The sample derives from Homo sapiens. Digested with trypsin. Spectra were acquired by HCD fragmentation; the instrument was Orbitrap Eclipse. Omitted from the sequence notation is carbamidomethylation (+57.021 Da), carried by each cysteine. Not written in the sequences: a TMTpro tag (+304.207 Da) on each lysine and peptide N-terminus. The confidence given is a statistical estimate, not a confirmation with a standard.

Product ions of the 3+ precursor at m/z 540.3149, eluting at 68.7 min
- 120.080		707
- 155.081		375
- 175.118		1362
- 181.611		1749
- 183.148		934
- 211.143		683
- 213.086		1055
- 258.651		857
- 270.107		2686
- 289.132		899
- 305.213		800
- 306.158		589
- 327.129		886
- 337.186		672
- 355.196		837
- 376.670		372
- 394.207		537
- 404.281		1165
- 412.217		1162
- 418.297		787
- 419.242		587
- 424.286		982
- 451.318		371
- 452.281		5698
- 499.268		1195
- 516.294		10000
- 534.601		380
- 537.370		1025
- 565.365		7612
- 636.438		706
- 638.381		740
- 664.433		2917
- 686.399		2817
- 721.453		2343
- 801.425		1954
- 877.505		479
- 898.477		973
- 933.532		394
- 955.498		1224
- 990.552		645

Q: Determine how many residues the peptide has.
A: It has 12 residues.

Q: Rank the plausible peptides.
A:
#1 FLVGPDGIPIMR: high, 99%

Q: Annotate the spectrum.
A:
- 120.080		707 imm F
- 155.081		375 GP internal
- 175.118		1362 y1
- 181.611		1749 unknown
- 183.148		934 IP-CO internal
- 211.143		683 IP internal
- 213.086		1055 PD internal
- 258.651		857 y4++
- 270.107		2686 GPD internal
- 289.132		899 y2-NH3
- 305.213		800 whole tag
- 306.158		589 y2
- 327.129		886 GPDG internal
- 337.186		672 unknown
- 355.196		837 unknown
- 376.670		372 unknown
- 394.207		537 unknown
- 404.281		1165 unknown
- 412.217		1162 unknown
- 418.297		787 unknown
- 419.242		587 y3
- 424.286		982 a1
- 451.318		371 unknown
- 452.281		5698 b1
- 499.268		1195 y4-NH3
- 516.294		10000 y4
- 534.601		380 unknown
- 537.370		1025 a2
- 565.365		7612 b2
- 636.438		706 a3
- 638.381		740 unknown
- 664.433		2917 b3
- 686.399		2817 y6
- 721.453		2343 b4
- 801.425		1954 y7
- 877.505		479 unknown
- 898.477		973 y8
- 933.532		394 b6
- 955.498		1224 y9
- 990.552		645 b7

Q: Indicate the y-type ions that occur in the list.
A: y1, y2, y3, y4, y6, y7, y8 and y9.

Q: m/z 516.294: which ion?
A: m/z 516.294 = y4; the last 4 residues (PIMR), charge 1+.

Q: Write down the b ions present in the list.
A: b1, b2, b3, b4, b6 and b7.